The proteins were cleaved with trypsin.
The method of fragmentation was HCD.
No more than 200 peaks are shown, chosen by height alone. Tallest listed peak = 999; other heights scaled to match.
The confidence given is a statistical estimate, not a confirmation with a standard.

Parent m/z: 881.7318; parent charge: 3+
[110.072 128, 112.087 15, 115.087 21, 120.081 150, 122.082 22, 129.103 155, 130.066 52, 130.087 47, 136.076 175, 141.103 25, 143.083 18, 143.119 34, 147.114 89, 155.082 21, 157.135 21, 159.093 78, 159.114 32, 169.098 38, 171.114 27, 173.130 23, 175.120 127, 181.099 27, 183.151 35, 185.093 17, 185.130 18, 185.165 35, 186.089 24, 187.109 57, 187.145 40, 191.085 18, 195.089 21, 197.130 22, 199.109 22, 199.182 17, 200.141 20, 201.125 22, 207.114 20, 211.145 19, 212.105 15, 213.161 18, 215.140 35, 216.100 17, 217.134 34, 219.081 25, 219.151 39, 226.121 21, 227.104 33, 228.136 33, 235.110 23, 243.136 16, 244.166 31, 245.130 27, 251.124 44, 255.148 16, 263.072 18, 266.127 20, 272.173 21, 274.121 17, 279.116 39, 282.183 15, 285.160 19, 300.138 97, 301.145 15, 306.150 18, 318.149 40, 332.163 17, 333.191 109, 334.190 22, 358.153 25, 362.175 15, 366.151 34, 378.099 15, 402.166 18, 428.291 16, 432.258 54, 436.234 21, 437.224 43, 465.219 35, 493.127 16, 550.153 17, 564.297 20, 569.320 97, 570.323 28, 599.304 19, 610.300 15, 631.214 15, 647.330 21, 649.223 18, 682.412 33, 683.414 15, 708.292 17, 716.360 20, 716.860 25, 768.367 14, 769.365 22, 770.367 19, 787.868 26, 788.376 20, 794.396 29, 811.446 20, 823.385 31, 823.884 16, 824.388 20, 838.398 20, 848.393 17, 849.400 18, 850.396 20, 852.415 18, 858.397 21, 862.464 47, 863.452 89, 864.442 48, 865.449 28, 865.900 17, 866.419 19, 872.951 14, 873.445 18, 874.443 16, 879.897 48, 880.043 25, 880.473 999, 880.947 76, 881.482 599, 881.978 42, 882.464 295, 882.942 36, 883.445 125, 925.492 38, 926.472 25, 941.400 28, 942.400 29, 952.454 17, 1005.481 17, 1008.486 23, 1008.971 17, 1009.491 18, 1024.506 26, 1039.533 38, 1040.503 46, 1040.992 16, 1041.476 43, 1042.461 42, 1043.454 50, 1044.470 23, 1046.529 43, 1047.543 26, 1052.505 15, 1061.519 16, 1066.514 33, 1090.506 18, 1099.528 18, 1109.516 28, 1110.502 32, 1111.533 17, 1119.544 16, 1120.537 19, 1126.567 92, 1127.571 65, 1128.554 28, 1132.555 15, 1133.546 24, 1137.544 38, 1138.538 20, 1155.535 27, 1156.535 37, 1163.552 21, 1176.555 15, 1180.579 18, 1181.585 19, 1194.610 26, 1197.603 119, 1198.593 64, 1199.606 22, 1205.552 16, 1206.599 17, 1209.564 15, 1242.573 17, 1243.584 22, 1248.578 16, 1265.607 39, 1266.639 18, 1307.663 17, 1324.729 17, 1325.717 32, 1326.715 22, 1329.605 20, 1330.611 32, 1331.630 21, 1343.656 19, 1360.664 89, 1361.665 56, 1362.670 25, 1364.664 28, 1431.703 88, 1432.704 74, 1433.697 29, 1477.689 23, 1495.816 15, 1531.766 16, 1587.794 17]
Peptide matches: {"VSMFVDDM[Oxidation]DGVAYASNNEIHVSAR": "99%"}
Mods: oxidation on M8 | Formula: C111H171N31O40S2 | Residues whose order the peaks leave open: V1-S2, V5-D9, G10-V11, E18-I19, S22-A23
Peaks accounted for: 136.076 imm. Y | 120.081 imm. F | 110.072 imm. H | 175.120 y1 | 1197.603 y11 | 333.191 y3 | 300.138 b3-H2O | 569.320 y5 | 1126.567 y10 | 1360.664 y12 | 1431.703 y13 | 1432.704 y13 isotope | 1127.571 y10 isotope | 187.109 b2 | 1361.665 y12 isotope | 432.258 y4 | 437.224 a4 | 318.149 b3 | 169.098 b2-H2O | 925.492 y8 | 1039.533 y9 | 465.219 b4 | 366.151 int. SMF | 228.136 int. GVA | 159.114 a2 | 794.396 y15++ | 1433.697 y13 2nd isotope | 570.323 y5 isotope | 1362.670 y12 2nd isotope | 716.860 y13++ isotope | 716.360 y13++ | 811.446 y7 | 599.304 y11++ | 1181.585 y11-NH3 isotope | 285.160 y5++ | 1180.579 y11-NH3 | 1587.794 y15 | 493.127 int. DDM[Oxidation]D | 301.145 b3-H2O isotope | 378.099 int. DDM[Oxidation] | 112.087 imm. R-NH3 | 362.175 int. FVD